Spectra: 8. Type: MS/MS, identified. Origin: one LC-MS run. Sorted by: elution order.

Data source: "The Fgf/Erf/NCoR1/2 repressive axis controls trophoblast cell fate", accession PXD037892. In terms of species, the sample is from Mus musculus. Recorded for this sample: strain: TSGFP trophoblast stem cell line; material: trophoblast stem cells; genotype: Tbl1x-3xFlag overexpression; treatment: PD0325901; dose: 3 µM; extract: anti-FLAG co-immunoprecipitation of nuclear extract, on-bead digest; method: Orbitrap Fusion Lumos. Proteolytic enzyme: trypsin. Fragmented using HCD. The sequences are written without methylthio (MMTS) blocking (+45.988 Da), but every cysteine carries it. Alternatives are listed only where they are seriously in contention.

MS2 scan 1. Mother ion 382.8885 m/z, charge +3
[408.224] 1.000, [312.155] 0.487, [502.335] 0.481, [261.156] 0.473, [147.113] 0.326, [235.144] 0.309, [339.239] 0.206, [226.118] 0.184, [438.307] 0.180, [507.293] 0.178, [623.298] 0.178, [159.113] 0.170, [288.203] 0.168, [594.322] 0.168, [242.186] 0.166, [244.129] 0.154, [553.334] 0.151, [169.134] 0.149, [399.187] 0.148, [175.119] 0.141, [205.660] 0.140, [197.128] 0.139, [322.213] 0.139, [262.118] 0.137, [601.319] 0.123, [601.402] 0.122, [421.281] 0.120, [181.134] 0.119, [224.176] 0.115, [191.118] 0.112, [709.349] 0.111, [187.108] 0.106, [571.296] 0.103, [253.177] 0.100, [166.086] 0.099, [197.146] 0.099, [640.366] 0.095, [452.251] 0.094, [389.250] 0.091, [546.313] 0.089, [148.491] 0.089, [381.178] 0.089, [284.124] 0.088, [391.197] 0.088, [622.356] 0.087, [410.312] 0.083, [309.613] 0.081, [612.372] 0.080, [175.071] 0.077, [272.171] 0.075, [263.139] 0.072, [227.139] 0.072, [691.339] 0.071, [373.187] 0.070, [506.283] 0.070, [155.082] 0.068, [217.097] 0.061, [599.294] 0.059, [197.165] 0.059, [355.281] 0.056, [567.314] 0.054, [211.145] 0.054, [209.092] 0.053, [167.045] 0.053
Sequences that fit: {"KLPVDSVFNK": 0.99}
Modified residues: none | Calculated mass: 1145.6445 Da | Backbone bonds with an ion: 8 of 9
Annotated peaks:
[408.224] 1.000 <y3>, [312.155] 0.487 <int PVD>, [502.335] 0.481 <unknown>, [261.156] 0.473 <y2>, [147.113] 0.326 <y1>, [235.144] 0.309 <unknown>, [339.239] 0.206 <b3>, [226.118] 0.184 <unknown>, [438.307] 0.180 <b4>, [507.293] 0.178 <y4>, [623.298] 0.178 <unknown>, [159.113] 0.170 <int SV-CO>, [288.203] 0.168 <unknown>, [594.322] 0.168 <y5>, [242.186] 0.166 <b2>, [244.129] 0.154 <y2-NH3>, [553.334] 0.151 <b5>, [169.134] 0.149 <int PV-CO>, [399.187] 0.148 <int PVDS>, [175.119] 0.141 <unknown>, [205.660] 0.140 <unknown>, [197.128] 0.139 <int PV>, [322.213] 0.139 <b3-NH3>, [262.118] 0.137 <int FN>, [601.319] 0.123 <unknown>, [601.402] 0.122 <unknown>, [421.281] 0.120 <b4-NH3>, [181.134] 0.119 <unknown>, [224.176] 0.115 <b2-H2O>, [191.118] 0.112 <unknown>, [709.349] 0.111 <y6>, [187.108] 0.106 <int SV>, [571.296] 0.103 <unknown>, [253.177] 0.100 <unknown>, [166.086] 0.099 <unknown>, [197.146] 0.099 <unknown>, [640.366] 0.095 <b6>, [452.251] 0.094 <unknown>, [389.250] 0.091 <unknown>, [546.313] 0.089 <unknown>, [148.491] 0.089 <unknown>, [381.178] 0.089 <unknown>, [284.124] 0.088 <unknown>, [391.197] 0.088 <y3-NH3>, [622.356] 0.087 <b6-H2O>, [410.312] 0.083 <a4>, [309.613] 0.081 <unknown>, [612.372] 0.080 <a6>, [175.071] 0.077 <unknown>, [272.171] 0.075 <unknown>, [263.139] 0.072 <unknown>, [227.139] 0.072 <unknown>, [691.339] 0.071 <y6-H2O>, [373.187] 0.070 <unknown>, [506.283] 0.070 <unknown>, [155.082] 0.068 <unknown>, [217.097] 0.061 <unknown>, [599.294] 0.059 <unknown>, [197.165] 0.059 <unknown>, [355.281] 0.056 <unknown>, [567.314] 0.054 <unknown>, [211.145] 0.054 <b4-NH3^2+>, [209.092] 0.053 <unknown>, [167.045] 0.053 <unknown>

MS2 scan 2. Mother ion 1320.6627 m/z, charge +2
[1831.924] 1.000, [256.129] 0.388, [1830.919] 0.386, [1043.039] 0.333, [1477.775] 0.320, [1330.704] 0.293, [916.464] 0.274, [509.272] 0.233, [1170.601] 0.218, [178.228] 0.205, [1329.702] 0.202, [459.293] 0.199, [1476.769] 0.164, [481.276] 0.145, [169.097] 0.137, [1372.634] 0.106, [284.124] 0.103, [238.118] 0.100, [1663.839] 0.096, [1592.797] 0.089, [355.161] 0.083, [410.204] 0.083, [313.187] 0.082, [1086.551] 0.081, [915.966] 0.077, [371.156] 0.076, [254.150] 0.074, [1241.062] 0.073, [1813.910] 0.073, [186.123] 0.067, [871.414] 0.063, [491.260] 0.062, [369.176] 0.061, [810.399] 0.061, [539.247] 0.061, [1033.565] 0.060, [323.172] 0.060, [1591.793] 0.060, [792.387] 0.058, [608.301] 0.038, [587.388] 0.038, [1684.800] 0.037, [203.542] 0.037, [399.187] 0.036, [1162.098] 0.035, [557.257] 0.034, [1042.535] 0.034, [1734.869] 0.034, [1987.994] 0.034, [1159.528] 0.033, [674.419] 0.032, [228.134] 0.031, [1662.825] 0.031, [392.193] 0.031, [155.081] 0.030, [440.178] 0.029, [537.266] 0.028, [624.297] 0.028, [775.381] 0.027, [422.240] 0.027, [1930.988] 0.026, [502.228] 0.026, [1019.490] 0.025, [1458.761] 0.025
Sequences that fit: {"DSVPASPGVPAADFPAETEQSKPSKK": 0.90}
Modified residues: none | Calculated mass: 2639.3079 Da | Backbone bonds with an ion: 10 of 25
Annotated peaks:
[1831.924] 1.000 <unknown>, [256.129] 0.388 <int PAS>, [1830.919] 0.386 <y17>, [1043.039] 0.333 <unknown>, [1477.775] 0.320 <unknown>, [1330.704] 0.293 <y12 isotope>, [916.464] 0.274 <unknown>, [509.272] 0.233 <int PASPGV>, [1170.601] 0.218 <unknown>, [178.228] 0.205 <unknown>, [1329.702] 0.202 <y12>, [459.293] 0.199 <y4>, [1476.769] 0.164 <y13>, [481.276] 0.145 <unknown>, [169.097] 0.137 <unknown>, [1372.634] 0.106 <unknown>, [284.124] 0.103 <b3-H2O>, [238.118] 0.100 <int PAS-H2O>, [1663.839] 0.096 <unknown>, [1592.797] 0.089 <y14 isotope>, [355.161] 0.083 <int PAAD>, [410.204] 0.083 <int PASPG>, [313.187] 0.082 <int SKP>, [1086.551] 0.081 <unknown>, [915.966] 0.077 <y17^2+>, [371.156] 0.076 <unknown>, [254.150] 0.074 <int PGV>, [1241.062] 0.073 <unknown>, [1813.910] 0.073 <y17-NH3>, [186.123] 0.067 <unknown>, [871.414] 0.063 <unknown>, [491.260] 0.062 <unknown>, [369.176] 0.061 <unknown>, [810.399] 0.061 <b9>, [539.247] 0.061 <b6-H2O>, [1033.565] 0.060 <unknown>, [323.172] 0.060 <unknown>, [1591.793] 0.060 <y14>, [792.387] 0.058 <b9-H2O>, [608.301] 0.038 <unknown>, [587.388] 0.038 <y5>, [1684.800] 0.037 <unknown>, [203.542] 0.037 <unknown>, [399.187] 0.036 <b4>, [1162.098] 0.035 <unknown>, [557.257] 0.034 <b6>, [1042.535] 0.034 <y20^2+>, [1734.869] 0.034 <unknown>, [1987.994] 0.034 <unknown>, [1159.528] 0.033 <unknown>, [674.419] 0.032 <y6>, [228.134] 0.031 <unknown>, [1662.825] 0.031 <y15>, [392.193] 0.031 <unknown>, [155.081] 0.030 <unknown>, [440.178] 0.029 <unknown>, [537.266] 0.028 <unknown>, [624.297] 0.028 <unknown>, [775.381] 0.027 <unknown>, [422.240] 0.027 <int PGVPA>, [1930.988] 0.026 <unknown>, [502.228] 0.026 <int PAADF>, [1019.490] 0.025 <unknown>, [1458.761] 0.025 <y13-H2O>

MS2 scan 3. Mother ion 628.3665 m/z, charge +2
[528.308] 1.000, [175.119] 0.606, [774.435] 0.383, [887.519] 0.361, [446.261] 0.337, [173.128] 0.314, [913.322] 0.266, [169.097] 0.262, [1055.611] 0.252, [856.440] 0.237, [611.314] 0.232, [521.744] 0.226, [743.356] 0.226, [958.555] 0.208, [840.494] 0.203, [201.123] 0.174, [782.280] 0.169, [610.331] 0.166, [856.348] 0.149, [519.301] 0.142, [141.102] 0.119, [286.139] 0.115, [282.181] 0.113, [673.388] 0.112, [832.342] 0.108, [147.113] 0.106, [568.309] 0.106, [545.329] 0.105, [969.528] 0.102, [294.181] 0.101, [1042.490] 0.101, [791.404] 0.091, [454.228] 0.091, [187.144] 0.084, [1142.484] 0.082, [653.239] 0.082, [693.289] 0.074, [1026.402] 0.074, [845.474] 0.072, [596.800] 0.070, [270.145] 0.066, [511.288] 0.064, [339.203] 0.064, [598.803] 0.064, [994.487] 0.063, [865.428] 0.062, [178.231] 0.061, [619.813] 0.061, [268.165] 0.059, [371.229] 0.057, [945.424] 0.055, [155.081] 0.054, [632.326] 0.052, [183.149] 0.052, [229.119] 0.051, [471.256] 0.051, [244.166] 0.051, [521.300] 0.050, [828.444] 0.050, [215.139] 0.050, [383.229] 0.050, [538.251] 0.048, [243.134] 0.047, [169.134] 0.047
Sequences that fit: {"SLPALTQVPTTK": 0.99}
Modified residues: none | Calculated mass: 1254.7184 Da | Backbone bonds with an ion: 8 of 11
Annotated peaks:
[528.308] 1.000 <y10^2+>, [175.119] 0.606 <unknown>, [774.435] 0.383 <y7>, [887.519] 0.361 <y8>, [446.261] 0.337 <y4>, [173.128] 0.314 <a2>, [913.322] 0.266 <unknown>, [169.097] 0.262 <unknown>, [1055.611] 0.252 <y10>, [856.440] 0.237 <unknown>, [611.314] 0.232 <unknown>, [521.744] 0.226 <unknown>, [743.356] 0.226 <unknown>, [958.555] 0.208 <y9>, [840.494] 0.203 <unknown>, [201.123] 0.174 <b2>, [782.280] 0.169 <unknown>, [610.331] 0.166 <unknown>, [856.348] 0.149 <unknown>, [519.301] 0.142 <y10-H2O^2+>, [141.102] 0.119 <unknown>, [286.139] 0.115 <unknown>, [282.181] 0.113 <int LPA>, [673.388] 0.112 <y6>, [832.342] 0.108 <unknown>, [147.113] 0.106 <y1>, [568.309] 0.106 <unknown>, [545.329] 0.105 <y5>, [969.528] 0.102 <unknown>, [294.181] 0.101 <unknown>, [1042.490] 0.101 <unknown>, [791.404] 0.091 <unknown>, [454.228] 0.091 <unknown>, [187.144] 0.084 <unknown>, [1142.484] 0.082 <unknown>, [653.239] 0.082 <unknown>, [693.289] 0.074 <unknown>, [1026.402] 0.074 <unknown>, [845.474] 0.072 <unknown>, [596.800] 0.070 <unknown>, [270.145] 0.066 <unknown>, [511.288] 0.064 <int PALTQ>, [339.203] 0.064 <unknown>, [598.803] 0.064 <unknown>, [994.487] 0.063 <unknown>, [865.428] 0.062 <unknown>, [178.231] 0.061 <unknown>, [619.813] 0.061 <unknown>, [268.165] 0.059 <unknown>, [371.229] 0.057 <unknown>, [945.424] 0.055 <unknown>, [155.081] 0.054 <unknown>, [632.326] 0.052 <unknown>, [183.149] 0.052 <unknown>, [229.119] 0.051 <unknown>, [471.256] 0.051 <unknown>, [244.166] 0.051 <unknown>, [521.300] 0.050 <unknown>, [828.444] 0.050 <unknown>, [215.139] 0.050 <unknown>, [383.229] 0.050 <int PALT>, [538.251] 0.048 <unknown>, [243.134] 0.047 <unknown>, [169.134] 0.047 <unknown>

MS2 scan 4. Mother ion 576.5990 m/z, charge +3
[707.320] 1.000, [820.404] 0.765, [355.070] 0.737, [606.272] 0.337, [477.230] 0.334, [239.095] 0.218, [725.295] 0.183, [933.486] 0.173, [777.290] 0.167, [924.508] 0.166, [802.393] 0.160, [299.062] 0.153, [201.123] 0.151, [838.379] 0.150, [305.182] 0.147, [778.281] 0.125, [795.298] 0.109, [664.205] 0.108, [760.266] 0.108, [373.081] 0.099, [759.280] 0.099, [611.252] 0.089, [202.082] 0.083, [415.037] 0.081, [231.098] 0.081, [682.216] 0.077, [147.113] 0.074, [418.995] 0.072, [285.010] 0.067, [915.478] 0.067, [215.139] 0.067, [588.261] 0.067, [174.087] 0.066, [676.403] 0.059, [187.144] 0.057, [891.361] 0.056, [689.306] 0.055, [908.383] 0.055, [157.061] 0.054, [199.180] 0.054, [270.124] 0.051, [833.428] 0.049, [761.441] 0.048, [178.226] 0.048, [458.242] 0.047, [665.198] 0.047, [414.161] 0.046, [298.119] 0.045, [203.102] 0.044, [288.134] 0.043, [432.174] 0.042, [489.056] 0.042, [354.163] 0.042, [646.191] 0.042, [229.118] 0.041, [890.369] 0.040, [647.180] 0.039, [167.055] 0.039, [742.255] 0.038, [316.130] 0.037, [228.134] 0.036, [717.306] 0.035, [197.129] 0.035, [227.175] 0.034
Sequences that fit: {"NSTECTLILTEGDSAK": 0.99}
Modified residues: only the fixed ones | Calculated mass: 1726.7754 Da | Backbone bonds with an ion: 10 of 15
Annotated peaks:
[707.320] 1.000 <y7>, [820.404] 0.765 <y8>, [355.070] 0.737 <unknown>, [606.272] 0.337 <y6>, [477.230] 0.334 <y5>, [239.095] 0.218 <unknown>, [725.295] 0.183 <unknown>, [933.486] 0.173 <y9>, [777.290] 0.167 <b7-H2O>, [924.508] 0.166 <unknown>, [802.393] 0.160 <y8-H2O>, [299.062] 0.153 <unknown>, [201.123] 0.151 <y2-NH3>, [838.379] 0.150 <unknown>, [305.182] 0.147 <y3>, [778.281] 0.125 <b7-NH3>, [795.298] 0.109 <b7>, [664.205] 0.108 <b6-H2O>, [760.266] 0.108 <unknown>, [373.081] 0.099 <unknown>, [759.280] 0.099 <unknown>, [611.252] 0.089 <unknown>, [202.082] 0.083 <b2>, [415.037] 0.081 <unknown>, [231.098] 0.081 <int TE>, [682.216] 0.077 <b6>, [147.113] 0.074 <y1>, [418.995] 0.072 <unknown>, [285.010] 0.067 <unknown>, [915.478] 0.067 <y9-H2O>, [215.139] 0.067 <int TL>, [588.261] 0.067 <y6-H2O>, [174.087] 0.066 <a2>, [676.403] 0.059 <unknown>, [187.144] 0.057 <int TL-CO>, [891.361] 0.056 <b8-NH3>, [689.306] 0.055 <y7-H2O>, [908.383] 0.055 <b8>, [157.061] 0.054 <unknown>, [199.180] 0.054 <int LI-CO>, [270.124] 0.051 <unknown>, [833.428] 0.049 <unknown>, [761.441] 0.048 <unknown>, [178.226] 0.048 <unknown>, [458.242] 0.047 <y9-H2O^2+>, [665.198] 0.047 <unknown>, [414.161] 0.046 <b4-H2O>, [298.119] 0.045 <unknown>, [203.102] 0.044 <int TE-CO>, [288.134] 0.043 <unknown>, [432.174] 0.042 <b4>, [489.056] 0.042 <unknown>, [354.163] 0.042 <y7^2+>, [646.191] 0.042 <unknown>, [229.118] 0.041 <unknown>, [890.369] 0.040 <b8-H2O>, [647.180] 0.039 <unknown>, [167.055] 0.039 <unknown>, [742.255] 0.038 <unknown>, [316.130] 0.037 <unknown>, [228.134] 0.036 <unknown>, [717.306] 0.035 <unknown>, [197.129] 0.035 <int TL-H2O>, [227.175] 0.034 <int LI>

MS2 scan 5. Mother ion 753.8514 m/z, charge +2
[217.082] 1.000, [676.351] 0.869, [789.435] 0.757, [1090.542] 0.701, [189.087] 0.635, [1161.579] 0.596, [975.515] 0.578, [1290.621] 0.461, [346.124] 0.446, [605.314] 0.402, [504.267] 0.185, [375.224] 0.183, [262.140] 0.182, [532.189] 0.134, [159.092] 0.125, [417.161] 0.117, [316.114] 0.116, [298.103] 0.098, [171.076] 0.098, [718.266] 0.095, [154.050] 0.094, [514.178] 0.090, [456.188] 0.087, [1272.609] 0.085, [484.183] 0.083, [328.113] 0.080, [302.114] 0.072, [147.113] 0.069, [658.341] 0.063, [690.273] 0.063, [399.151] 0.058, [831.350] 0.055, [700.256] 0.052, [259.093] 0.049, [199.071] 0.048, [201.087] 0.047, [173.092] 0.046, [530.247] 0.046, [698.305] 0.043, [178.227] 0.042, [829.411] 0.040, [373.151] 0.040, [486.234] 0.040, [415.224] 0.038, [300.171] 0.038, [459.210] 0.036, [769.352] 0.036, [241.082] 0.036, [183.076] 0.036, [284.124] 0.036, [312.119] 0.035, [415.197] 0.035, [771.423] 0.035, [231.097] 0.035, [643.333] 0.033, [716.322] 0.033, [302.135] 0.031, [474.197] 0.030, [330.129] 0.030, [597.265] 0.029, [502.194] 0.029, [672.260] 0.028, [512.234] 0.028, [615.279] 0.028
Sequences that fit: {"SEEADWLATELDK": 0.99}
Modified residues: none | Calculated mass: 1505.6886 Da | Backbone bonds with an ion: 11 of 12
Annotated peaks:
[217.082] 1.000 <b2>, [676.351] 0.869 <y6>, [789.435] 0.757 <y7>, [1090.542] 0.701 <y9>, [189.087] 0.635 <a2>, [1161.579] 0.596 <y10>, [975.515] 0.578 <y8>, [1290.621] 0.461 <y11>, [346.124] 0.446 <b3>, [605.314] 0.402 <y5>, [504.267] 0.185 <y4>, [375.224] 0.183 <y3>, [262.140] 0.182 <y2>, [532.189] 0.134 <b5>, [159.092] 0.125 <W immonium>, [417.161] 0.117 <b4>, [316.114] 0.116 <int EAD>, [298.103] 0.098 <int EAD-H2O>, [171.076] 0.098 <unknown>, [718.266] 0.095 <b6>, [154.050] 0.094 <unknown>, [514.178] 0.090 <b5-H2O>, [456.188] 0.087 <unknown>, [1272.609] 0.085 <y11-H2O>, [484.183] 0.083 <unknown>, [328.113] 0.080 <b3-H2O>, [302.114] 0.072 <int DW>, [147.113] 0.069 <y1>, [658.341] 0.063 <y6-H2O>, [690.273] 0.063 <a6>, [399.151] 0.058 <b4-H2O>, [831.350] 0.055 <b7>, [700.256] 0.052 <b6-H2O>, [259.093] 0.049 <int EE>, [199.071] 0.048 <b2-H2O>, [201.087] 0.047 <int EA>, [173.092] 0.046 <int AT>, [530.247] 0.046 <unknown>, [698.305] 0.043 <unknown>, [178.227] 0.042 <unknown>, [829.411] 0.040 <unknown>, [373.151] 0.040 <int ADW>, [486.234] 0.040 <int ADWL>, [415.224] 0.038 <unknown>, [300.171] 0.038 <int WL>, [459.210] 0.036 <int TELD>, [769.352] 0.036 <unknown>, [241.082] 0.036 <int EE-H2O>, [183.076] 0.036 <int EA-H2O>, [284.124] 0.036 <int ATE-H2O>, [312.119] 0.035 <int EEA-H2O>, [415.197] 0.035 <int DWL>, [771.423] 0.035 <y7-H2O>, [231.097] 0.035 <int TE>, [643.333] 0.033 <unknown>, [716.322] 0.033 <unknown>, [302.135] 0.031 <int ATE>, [474.197] 0.030 <unknown>, [330.129] 0.030 <int EEA>, [597.265] 0.029 <unknown>, [502.194] 0.029 <int EADW>, [672.260] 0.028 <unknown>, [512.234] 0.028 <unknown>, [615.279] 0.028 <unknown>

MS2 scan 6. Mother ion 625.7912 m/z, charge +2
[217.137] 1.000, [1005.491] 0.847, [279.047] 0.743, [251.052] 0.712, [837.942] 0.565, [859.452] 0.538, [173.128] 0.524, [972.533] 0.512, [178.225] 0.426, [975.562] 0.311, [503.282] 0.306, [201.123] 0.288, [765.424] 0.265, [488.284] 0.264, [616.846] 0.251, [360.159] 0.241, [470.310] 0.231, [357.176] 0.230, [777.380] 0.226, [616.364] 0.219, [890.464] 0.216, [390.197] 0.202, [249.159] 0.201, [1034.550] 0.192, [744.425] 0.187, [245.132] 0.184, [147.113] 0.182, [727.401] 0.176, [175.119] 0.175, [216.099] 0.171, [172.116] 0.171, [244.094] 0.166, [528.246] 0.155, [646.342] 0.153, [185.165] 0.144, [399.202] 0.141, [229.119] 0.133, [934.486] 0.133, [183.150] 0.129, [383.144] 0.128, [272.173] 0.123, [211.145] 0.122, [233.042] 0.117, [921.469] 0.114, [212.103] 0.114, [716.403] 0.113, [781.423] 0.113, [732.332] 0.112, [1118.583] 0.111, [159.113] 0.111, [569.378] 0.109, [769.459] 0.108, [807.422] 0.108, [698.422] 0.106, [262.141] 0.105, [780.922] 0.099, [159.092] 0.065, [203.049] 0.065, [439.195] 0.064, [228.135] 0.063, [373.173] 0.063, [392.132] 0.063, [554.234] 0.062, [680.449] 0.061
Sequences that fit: {"CELDQLLQDK": 0.99}
Modified residues: only the fixed ones | Calculated mass: 1249.5683 Da | Backbone bonds with an ion: 8 of 9
Annotated peaks:
[217.137] 1.000 <unknown>, [1005.491] 0.847 <unknown>, [279.047] 0.743 <b2>, [251.052] 0.712 <a2>, [837.942] 0.565 <unknown>, [859.452] 0.538 <y7>, [173.128] 0.524 <unknown>, [972.533] 0.512 <y8>, [178.225] 0.426 <unknown>, [975.562] 0.311 <unknown>, [503.282] 0.306 <y4>, [201.123] 0.288 <unknown>, [765.424] 0.265 <unknown>, [488.284] 0.264 <unknown>, [616.846] 0.251 <unknown>, [360.159] 0.241 <unknown>, [470.310] 0.231 <unknown>, [357.176] 0.230 <int LDQ>, [777.380] 0.226 <unknown>, [616.364] 0.219 <y5>, [890.464] 0.216 <unknown>, [390.197] 0.202 <y3>, [249.159] 0.201 <unknown>, [1034.550] 0.192 <unknown>, [744.425] 0.187 <y6>, [245.132] 0.184 <unknown>, [147.113] 0.182 <y1>, [727.401] 0.176 <y6-NH3>, [175.119] 0.175 <unknown>, [216.099] 0.171 <unknown>, [172.116] 0.171 <unknown>, [244.094] 0.166 <unknown>, [528.246] 0.155 <unknown>, [646.342] 0.153 <unknown>, [185.165] 0.144 <unknown>, [399.202] 0.141 <unknown>, [229.119] 0.133 <unknown>, [934.486] 0.133 <unknown>, [183.150] 0.129 <unknown>, [383.144] 0.128 <unknown>, [272.173] 0.123 <unknown>, [211.145] 0.122 <unknown>, [233.042] 0.117 <unknown>, [921.469] 0.114 <unknown>, [212.103] 0.114 <unknown>, [716.403] 0.113 <unknown>, [781.423] 0.113 <unknown>, [732.332] 0.112 <unknown>, [1118.583] 0.111 <unknown>, [159.113] 0.111 <unknown>, [569.378] 0.109 <unknown>, [769.459] 0.108 <unknown>, [807.422] 0.108 <unknown>, [698.422] 0.106 <unknown>, [262.141] 0.105 <y2>, [780.922] 0.099 <unknown>, [159.092] 0.065 <unknown>, [203.049] 0.065 <unknown>, [439.195] 0.064 <unknown>, [228.135] 0.063 <unknown>, [373.173] 0.063 <y3-NH3>, [392.132] 0.063 <b3>, [554.234] 0.062 <unknown>, [680.449] 0.061 <unknown>

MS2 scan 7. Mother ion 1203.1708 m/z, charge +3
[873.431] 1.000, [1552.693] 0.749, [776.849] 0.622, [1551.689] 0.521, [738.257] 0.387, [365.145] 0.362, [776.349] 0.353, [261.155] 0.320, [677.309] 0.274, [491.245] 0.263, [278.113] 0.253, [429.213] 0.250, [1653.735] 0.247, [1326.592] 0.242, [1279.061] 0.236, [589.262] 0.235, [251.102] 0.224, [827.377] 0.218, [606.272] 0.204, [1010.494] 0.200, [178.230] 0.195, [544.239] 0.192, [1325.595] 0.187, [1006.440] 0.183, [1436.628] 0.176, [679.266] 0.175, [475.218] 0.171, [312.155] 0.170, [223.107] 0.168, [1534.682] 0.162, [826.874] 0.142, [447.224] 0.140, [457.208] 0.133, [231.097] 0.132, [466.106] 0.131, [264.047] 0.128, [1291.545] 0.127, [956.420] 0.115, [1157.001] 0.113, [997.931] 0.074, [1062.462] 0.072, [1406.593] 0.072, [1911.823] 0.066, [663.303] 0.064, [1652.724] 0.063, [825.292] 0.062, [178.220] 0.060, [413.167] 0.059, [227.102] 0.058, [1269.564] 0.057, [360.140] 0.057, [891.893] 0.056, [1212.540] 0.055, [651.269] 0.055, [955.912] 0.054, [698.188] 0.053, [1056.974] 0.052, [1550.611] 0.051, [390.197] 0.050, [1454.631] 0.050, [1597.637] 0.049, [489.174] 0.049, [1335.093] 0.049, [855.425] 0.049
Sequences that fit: {"[-17.0265]-QISYNCSDLDQSNVTEETPEGEEHPVADTENK": 0.99}
Modified residues: cyclisation to pyroglutamate on the N-terminus | Calculated mass: 3606.4886 Da | Backbone bonds with an ion: 18 of 31
Annotated peaks:
[873.431] 1.000 <y8>, [1552.693] 0.749 <y14 isotope>, [776.849] 0.622 <y14^2+ isotope>, [1551.689] 0.521 <y14>, [738.257] 0.387 <b6>, [365.145] 0.362 <int SYN>, [776.349] 0.353 <y14^2+>, [261.155] 0.320 <y2>, [677.309] 0.274 <y6>, [491.245] 0.263 <y4>, [278.113] 0.253 <int YN>, [429.213] 0.250 <unknown>, [1653.735] 0.247 <unknown>, [1326.592] 0.242 <y12 isotope>, [1279.061] 0.236 <unknown>, [589.262] 0.235 <b5>, [251.102] 0.224 <int SY>, [827.377] 0.218 <y15^2+ isotope>, [606.272] 0.204 <y5>, [1010.494] 0.200 <y9>, [178.230] 0.195 <unknown>, [544.239] 0.192 <unknown>, [1325.595] 0.187 <y12>, [1006.440] 0.183 <y18^2+>, [1436.628] 0.176 <y13-H2O>, [679.266] 0.175 <int PEGEEH>, [475.218] 0.171 <b4>, [312.155] 0.170 <b3>, [223.107] 0.168 <int SY-CO>, [1534.682] 0.162 <unknown>, [826.874] 0.142 <y15^2+>, [447.224] 0.140 <a4>, [457.208] 0.133 <b4-H2O>, [231.097] 0.132 <int TE>, [466.106] 0.131 <int NCSD>, [264.047] 0.128 <int NC>, [1291.545] 0.127 <unknown>, [956.420] 0.115 <y17^2+ isotope>, [1157.001] 0.113 <unknown>, [997.931] 0.074 <y18-NH3^2+>, [1062.462] 0.072 <unknown>, [1406.593] 0.072 <unknown>, [1911.823] 0.066 <unknown>, [663.303] 0.064 <y12^2+>, [1652.724] 0.063 <y15>, [825.292] 0.062 <b7>, [178.220] 0.060 <unknown>, [413.167] 0.059 <int PEGE>, [227.102] 0.058 <int PE>, [1269.564] 0.057 <unknown>, [360.140] 0.057 <int TEE>, [891.893] 0.056 <unknown>, [1212.540] 0.055 <unknown>, [651.269] 0.055 <unknown>, [955.912] 0.054 <y17^2+>, [698.188] 0.053 <unknown>, [1056.974] 0.052 <unknown>, [1550.611] 0.051 <b28-NH3^2+>, [390.197] 0.050 <y3>, [1454.631] 0.050 <y13>, [1597.637] 0.049 <unknown>, [489.174] 0.049 <unknown>, [1335.093] 0.049 <unknown>, [855.425] 0.049 <y8-H2O>

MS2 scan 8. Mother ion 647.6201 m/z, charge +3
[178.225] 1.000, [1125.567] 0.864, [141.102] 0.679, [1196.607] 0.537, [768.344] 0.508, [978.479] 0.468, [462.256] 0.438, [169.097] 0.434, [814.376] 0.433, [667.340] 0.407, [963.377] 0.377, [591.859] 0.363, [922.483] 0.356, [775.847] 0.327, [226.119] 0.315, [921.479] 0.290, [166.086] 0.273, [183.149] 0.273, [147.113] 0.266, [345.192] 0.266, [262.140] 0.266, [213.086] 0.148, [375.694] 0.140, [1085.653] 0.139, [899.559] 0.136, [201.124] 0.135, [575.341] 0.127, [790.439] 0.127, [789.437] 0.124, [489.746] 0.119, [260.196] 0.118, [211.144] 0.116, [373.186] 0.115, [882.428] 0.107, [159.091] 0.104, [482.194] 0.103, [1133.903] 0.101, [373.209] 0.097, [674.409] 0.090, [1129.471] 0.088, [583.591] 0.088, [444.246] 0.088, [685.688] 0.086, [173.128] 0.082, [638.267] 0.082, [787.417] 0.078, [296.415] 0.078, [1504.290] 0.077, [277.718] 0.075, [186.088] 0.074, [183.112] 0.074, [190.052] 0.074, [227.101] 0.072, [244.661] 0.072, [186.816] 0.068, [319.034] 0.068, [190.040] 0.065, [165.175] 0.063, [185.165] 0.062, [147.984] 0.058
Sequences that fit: {"SLHSELM[+15.9949]CPICLDMLK": 0.90}
Modified residues: oxidation on M7 | Calculated mass: 1939.8408 Da | Backbone bonds with an ion: 7 of 15
Annotated peaks:
[178.225] 1.000 <unknown>, [1125.567] 0.864 <unknown>, [141.102] 0.679 <unknown>, [1196.607] 0.537 <unknown>, [768.344] 0.508 <y6>, [978.479] 0.468 <y8>, [462.256] 0.438 <unknown>, [169.097] 0.434 <unknown>, [814.376] 0.433 <b7>, [667.340] 0.407 <b6>, [963.377] 0.377 <b8>, [591.859] 0.363 <unknown>, [922.483] 0.356 <unknown>, [775.847] 0.327 <unknown>, [226.119] 0.315 <unknown>, [921.479] 0.290 <unknown>, [166.086] 0.273 <unknown>, [183.149] 0.273 <unknown>, [147.113] 0.266 <y1>, [345.192] 0.266 <unknown>, [262.140] 0.266 <unknown>, [213.086] 0.148 <unknown>, [375.694] 0.140 <unknown>, [1085.653] 0.139 <unknown>, [899.559] 0.136 <unknown>, [201.124] 0.135 <b2>, [575.341] 0.127 <unknown>, [790.439] 0.127 <unknown>, [789.437] 0.124 <unknown>, [489.746] 0.119 <y8^2+>, [260.196] 0.118 <y2>, [211.144] 0.116 <unknown>, [373.186] 0.115 <unknown>, [882.428] 0.107 <unknown>, [159.091] 0.104 <unknown>, [482.194] 0.103 <b8^2+>, [1133.903] 0.101 <unknown>, [373.209] 0.097 <unknown>, [674.409] 0.090 <unknown>, [1129.471] 0.088 <unknown>, [583.591] 0.088 <unknown>, [444.246] 0.088 <unknown>, [685.688] 0.086 <unknown>, [173.128] 0.082 <a2>, [638.267] 0.082 <unknown>, [787.417] 0.078 <unknown>, [296.415] 0.078 <unknown>, [1504.290] 0.077 <unknown>, [277.718] 0.075 <unknown>, [186.088] 0.074 <unknown>, [183.112] 0.074 <b2-H2O>, [190.052] 0.074 <unknown>, [227.101] 0.072 <unknown>, [244.661] 0.072 <unknown>, [186.816] 0.068 <unknown>, [319.034] 0.068 <unknown>, [190.040] 0.065 <unknown>, [165.175] 0.063 <unknown>, [185.165] 0.062 <unknown>, [147.984] 0.058 <unknown>